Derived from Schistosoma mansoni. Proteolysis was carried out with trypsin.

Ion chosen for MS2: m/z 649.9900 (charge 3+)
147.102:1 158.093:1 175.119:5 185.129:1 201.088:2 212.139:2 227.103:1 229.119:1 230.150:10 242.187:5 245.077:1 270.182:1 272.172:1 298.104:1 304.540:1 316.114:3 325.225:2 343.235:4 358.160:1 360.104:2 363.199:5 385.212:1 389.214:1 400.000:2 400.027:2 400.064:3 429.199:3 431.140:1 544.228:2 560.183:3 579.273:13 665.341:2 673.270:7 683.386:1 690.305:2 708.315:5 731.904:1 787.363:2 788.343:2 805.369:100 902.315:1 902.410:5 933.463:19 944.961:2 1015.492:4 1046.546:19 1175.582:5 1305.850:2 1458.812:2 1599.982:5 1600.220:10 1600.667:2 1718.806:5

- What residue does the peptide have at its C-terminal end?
  It is arginine (R).

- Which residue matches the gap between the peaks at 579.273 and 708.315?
  Measured gap 129.042 versus residue mass 129.043: a match to glutamate (E).

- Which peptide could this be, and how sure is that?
  TKLDEDAELKPESETSR
Probability correct: 0.99

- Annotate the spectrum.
  y7 (805.369), y8 (933.463), y9 (1046.546), y5 (579.273), b2 (230.150), y15 (1718.806), b8 (902.410), y1 (175.119), y3 (363.199), y10 (1175.582), y6 (708.315), internal-KL (242.187), b9 (1015.492), b3 (343.235), internal-EDA (316.114), internal-DAEL (429.199), b3-H2O (325.225), internal-AE (201.088), internal-DED (360.104), b2-H2O (212.139), internal-PESET (544.228), y7-NH3 (788.343), y7-H2O (787.363), y6-H2O (690.305), internal-DE (245.077), internal-PE (227.103), internal-DEDA (431.140), internal-LD (229.119), y1-NH3 (158.093), internal-EDA-H2O (298.104), internal-LDE (358.160)

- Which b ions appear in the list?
  b2, b3, b8 and b9.